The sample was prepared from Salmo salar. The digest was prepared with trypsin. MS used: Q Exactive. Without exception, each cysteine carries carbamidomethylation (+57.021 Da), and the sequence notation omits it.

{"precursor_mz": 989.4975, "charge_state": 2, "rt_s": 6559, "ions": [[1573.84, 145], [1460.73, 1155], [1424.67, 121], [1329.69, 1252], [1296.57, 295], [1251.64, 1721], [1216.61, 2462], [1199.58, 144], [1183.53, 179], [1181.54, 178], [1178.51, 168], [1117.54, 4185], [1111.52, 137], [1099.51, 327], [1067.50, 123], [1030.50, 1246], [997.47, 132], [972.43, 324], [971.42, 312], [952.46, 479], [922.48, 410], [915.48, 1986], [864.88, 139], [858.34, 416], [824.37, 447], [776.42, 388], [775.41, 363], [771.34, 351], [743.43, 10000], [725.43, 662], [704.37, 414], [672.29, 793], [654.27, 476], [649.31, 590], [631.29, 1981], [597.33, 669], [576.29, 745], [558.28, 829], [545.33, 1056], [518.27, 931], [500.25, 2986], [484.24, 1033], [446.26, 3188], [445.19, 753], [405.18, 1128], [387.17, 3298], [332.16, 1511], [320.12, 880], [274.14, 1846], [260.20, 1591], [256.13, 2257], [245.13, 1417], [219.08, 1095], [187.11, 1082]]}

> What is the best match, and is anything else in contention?
SVSMIMLVSDGDPTVGEIK
Estimated probability: 0.99
Other candidates: none close

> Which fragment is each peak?
187.11  b2+
219.08  int SM
245.13  int MI
256.13  b3-H2O+
260.20  y2+
274.14  b3+
332.16  int SMI
387.17  b4-H2O+
405.18  b4+
446.26  y4+
484.24  int PTVGE
500.25  b5-H2O+
518.27  b5+
545.33  y5+
597.33  int PTVGEI
631.29  b6-H2O+
649.31  b6+
725.43  y7-H2O+
743.43  y7+
915.48  y9+
1030.50  y10+
1117.54  y11+
1199.58  y12-NH3+
1216.61  y12+
1329.69  y13+
1460.73  y14+